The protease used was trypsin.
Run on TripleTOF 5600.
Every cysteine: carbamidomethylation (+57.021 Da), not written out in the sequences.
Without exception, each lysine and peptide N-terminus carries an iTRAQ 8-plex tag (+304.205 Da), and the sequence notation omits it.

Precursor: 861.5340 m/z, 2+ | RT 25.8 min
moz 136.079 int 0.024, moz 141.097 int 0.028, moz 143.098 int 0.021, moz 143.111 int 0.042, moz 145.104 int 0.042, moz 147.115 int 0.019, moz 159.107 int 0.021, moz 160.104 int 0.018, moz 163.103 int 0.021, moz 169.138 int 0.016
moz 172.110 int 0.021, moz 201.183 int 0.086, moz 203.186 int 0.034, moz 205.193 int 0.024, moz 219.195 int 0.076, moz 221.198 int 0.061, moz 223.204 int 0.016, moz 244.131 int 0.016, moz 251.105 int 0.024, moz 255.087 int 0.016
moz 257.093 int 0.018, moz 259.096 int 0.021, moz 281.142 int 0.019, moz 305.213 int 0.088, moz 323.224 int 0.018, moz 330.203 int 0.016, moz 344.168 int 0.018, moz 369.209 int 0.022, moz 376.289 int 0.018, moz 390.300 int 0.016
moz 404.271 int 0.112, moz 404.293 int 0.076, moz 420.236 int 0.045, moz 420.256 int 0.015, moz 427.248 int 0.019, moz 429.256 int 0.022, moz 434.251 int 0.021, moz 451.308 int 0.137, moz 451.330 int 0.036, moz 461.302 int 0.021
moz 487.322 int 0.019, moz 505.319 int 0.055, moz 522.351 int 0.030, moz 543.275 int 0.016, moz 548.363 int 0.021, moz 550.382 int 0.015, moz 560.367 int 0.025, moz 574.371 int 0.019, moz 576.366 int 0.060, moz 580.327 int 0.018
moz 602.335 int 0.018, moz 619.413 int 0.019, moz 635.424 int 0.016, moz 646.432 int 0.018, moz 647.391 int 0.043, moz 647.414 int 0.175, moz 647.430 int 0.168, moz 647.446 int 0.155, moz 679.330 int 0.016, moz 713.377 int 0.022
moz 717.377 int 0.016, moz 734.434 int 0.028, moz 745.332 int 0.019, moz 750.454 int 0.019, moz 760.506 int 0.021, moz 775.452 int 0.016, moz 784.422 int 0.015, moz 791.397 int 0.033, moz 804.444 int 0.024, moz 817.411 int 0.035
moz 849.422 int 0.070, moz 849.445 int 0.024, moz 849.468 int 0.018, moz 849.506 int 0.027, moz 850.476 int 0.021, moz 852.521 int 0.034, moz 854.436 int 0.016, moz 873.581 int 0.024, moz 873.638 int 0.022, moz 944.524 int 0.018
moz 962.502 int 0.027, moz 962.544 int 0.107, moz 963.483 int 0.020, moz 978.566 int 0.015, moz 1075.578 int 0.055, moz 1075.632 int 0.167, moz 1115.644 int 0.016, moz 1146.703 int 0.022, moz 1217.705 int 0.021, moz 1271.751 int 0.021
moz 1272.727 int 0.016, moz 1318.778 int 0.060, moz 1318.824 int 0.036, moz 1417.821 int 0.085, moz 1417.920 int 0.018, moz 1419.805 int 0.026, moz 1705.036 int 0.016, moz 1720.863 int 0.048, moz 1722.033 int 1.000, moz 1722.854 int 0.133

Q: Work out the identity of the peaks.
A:
TAA internal	244.13
tag ion	305.21
a1	376.29
b2-H2O	487.32
b2	505.32
a3	548.36
y2	550.38
b3	576.37
b4	647.41
y3	647.45
b5	734.43
b6	849.47
p-H2O(2+)	852.52
b7-H2O	944.52
b7	962.54
b8	1075.63
y8	1146.70
b10	1271.75
y10	1318.78

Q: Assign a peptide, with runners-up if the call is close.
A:
1. VTAASDLIPVK: confident

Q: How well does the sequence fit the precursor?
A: Theoretical m/z 861.5347; mass error -0.8 ppm.